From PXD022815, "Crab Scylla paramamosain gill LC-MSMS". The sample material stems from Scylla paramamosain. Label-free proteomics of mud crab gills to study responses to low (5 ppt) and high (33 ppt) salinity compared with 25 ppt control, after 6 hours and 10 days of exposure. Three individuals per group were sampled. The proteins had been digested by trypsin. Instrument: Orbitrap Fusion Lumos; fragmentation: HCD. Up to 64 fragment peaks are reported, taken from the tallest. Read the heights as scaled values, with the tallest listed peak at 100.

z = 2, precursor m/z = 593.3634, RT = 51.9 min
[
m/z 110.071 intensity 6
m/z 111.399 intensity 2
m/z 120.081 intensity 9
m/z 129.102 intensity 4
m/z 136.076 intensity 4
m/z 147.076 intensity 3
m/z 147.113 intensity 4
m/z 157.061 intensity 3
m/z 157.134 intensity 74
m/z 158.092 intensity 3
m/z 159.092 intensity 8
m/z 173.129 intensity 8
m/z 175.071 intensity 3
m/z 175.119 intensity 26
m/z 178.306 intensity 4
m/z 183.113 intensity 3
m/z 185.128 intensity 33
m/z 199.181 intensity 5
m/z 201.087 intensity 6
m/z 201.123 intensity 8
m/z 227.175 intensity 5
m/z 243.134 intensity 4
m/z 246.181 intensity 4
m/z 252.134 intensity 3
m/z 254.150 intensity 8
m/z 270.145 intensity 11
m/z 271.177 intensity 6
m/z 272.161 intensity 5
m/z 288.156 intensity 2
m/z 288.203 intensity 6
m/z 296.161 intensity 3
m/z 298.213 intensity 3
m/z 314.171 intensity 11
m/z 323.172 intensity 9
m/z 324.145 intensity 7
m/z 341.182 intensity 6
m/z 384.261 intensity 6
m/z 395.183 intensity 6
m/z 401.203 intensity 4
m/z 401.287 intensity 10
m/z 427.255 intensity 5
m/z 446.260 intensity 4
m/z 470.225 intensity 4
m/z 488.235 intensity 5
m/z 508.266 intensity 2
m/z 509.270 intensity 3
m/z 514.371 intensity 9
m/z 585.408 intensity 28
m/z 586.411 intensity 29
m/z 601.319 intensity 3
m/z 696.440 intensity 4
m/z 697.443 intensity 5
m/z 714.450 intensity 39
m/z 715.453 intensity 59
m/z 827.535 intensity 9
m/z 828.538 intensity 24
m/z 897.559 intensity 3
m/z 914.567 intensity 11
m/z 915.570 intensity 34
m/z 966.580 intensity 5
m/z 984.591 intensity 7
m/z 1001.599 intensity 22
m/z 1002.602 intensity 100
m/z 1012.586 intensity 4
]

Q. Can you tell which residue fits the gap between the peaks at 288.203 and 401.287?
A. The distance between the peaks is 113.084, which fits the residue mass of leucine or isoleucine (L/I), 113.084.

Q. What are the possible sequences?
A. ALSSIEAILIR
Assignment confidence: very high, 99%

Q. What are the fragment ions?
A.
internal-SS-CO 147.076
internal-SS-H2O 157.061
a_2+ 157.134
y_1-NH3+ 158.092
internal-LS-CO 173.129
internal-SS 175.071
y_1+ 175.119
internal-LS-H2O 183.113
b_2+ 185.128
internal-IL-CO 199.181
internal-EA 201.087
internal-LS 201.123
internal-IL 227.175
internal-IE 243.134
b_3-H2O+ 254.150
internal-LSS-H2O 270.145
y_2-NH3+ 271.177
b_3+ 272.161
internal-LSS 288.156
y_2+ 288.203
internal-IEA-H2O 296.161
internal-AIL 298.213
internal-IEA 314.171
b_4-H2O+ 341.182
y_3-NH3+ 384.261
internal-SIEA 401.203
y_3+ 401.287
internal-IEAI 427.255
y_4+ 514.371
y_5+ 585.408
b_6+ 601.319
y_6-H2O+ 696.440
y_6+ 714.450
y_7+ 827.535
y_8+ 914.567
y_9+ 1001.599

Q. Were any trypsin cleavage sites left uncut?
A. No.